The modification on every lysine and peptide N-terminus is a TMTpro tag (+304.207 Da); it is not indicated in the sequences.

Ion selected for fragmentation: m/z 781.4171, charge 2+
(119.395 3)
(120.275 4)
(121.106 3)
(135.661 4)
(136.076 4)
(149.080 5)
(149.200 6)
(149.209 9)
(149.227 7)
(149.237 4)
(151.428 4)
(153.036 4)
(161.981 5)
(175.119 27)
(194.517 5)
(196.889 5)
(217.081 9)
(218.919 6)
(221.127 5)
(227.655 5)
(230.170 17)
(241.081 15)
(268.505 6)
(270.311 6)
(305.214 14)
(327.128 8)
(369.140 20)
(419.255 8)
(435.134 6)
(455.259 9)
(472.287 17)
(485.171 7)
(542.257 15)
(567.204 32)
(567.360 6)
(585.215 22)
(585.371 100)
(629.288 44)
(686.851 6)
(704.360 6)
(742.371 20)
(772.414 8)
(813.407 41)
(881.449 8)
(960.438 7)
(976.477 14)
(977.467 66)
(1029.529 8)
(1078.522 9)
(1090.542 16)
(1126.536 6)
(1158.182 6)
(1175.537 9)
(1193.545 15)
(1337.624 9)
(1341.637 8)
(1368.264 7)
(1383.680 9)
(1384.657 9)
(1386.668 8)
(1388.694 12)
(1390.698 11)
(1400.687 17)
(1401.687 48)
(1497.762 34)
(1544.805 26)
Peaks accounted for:
y1	175.119
whole tag	305.214
b1	419.255
y4-NH3	455.259
y4	472.287
y5-H2O	567.360
y5	585.371
b4	704.360
precursor-H2O²⁺	772.414
b7-NH3	960.438
b7	977.467
y10	1029.529
b8	1090.542
y11-NH3	1126.536
Best match: NNGNSADLPLSR
Match confidence: 99%
Alternatives: none found
Mods: only the fixed ones
Monoisotopic mass: 1560.8181 Da
Error: +1.0 ppm
Matched intensity: 32%
Backbone bonds with an ion: 6 of 11
From protein: OTU domain-containing protein 4 (Otud4, B2RRE7)
Location: 232-243
Species: Mus musculus

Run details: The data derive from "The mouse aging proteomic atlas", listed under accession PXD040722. Species sampled: Mus musculus. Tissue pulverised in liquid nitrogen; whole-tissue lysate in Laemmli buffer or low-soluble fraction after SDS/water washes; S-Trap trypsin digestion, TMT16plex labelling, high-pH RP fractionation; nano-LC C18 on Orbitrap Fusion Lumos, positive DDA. Proteins were proteolysed with trypsin. MS used: Orbitrap Fusion Lumos.